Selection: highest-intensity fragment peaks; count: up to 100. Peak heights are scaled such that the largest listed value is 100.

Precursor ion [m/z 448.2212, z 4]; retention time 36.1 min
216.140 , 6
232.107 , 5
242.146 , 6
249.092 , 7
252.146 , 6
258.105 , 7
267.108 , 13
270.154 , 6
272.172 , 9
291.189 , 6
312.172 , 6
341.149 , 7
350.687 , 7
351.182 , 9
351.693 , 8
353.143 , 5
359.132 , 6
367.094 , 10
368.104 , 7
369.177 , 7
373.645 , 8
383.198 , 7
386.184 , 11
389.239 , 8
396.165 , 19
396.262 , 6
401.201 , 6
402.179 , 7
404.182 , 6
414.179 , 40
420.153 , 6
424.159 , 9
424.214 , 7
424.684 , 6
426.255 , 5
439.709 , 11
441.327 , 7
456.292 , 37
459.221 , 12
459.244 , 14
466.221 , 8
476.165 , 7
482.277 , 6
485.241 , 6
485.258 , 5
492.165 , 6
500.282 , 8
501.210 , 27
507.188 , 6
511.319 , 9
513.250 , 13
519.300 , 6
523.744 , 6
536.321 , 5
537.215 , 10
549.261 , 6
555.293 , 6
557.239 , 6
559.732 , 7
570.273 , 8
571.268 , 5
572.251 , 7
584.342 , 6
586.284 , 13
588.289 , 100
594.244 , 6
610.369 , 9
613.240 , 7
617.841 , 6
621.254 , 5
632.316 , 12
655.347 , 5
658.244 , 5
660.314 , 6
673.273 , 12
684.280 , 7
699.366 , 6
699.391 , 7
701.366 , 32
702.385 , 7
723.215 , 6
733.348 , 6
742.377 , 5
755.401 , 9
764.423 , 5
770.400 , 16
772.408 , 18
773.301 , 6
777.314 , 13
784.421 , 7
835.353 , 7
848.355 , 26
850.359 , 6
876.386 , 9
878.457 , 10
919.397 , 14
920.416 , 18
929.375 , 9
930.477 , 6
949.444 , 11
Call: VFEHFTDAAALEFHR
Assignment confidence: 0.99
Mods: none; Molecular formula: C83H116N22O23; Monoisotopic mass: 1788.8584 Da; Precursor mass error: -1.5 ppm; Intensity explained: 32%; Bond coverage: 8 of 14; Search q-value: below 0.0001; Protein: Antibiotic biosynthesis monooxygenase family protein (CCNA_00194, A0A0H3C5D2); Order not fixed by the main ion series: V1-H4, T6-D7, H14-R15
Annotation: 312.17 y2 | 386.18 HFT internal | 396.17 FEH-H2O internal | 414.18 FEH internal | 459.24 y3 | 501.21 HFTD internal | 513.25 b4 | 570.27 y4-H2O | 571.27 y4-NH3 | 588.29 y4 | 632.32 a5 | 660.31 b5 | 701.37 y5 | 772.41 y6 | 876.39 b7

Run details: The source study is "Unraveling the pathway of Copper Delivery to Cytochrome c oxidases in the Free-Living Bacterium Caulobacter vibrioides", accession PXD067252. Sample origin: Caulobacter vibrioides NA1000. Conditions of this sample: strain: NA1000; material: whole cells. The enzyme used for digestion was trypsin. The instrument in this experiment was timsTOF Pro.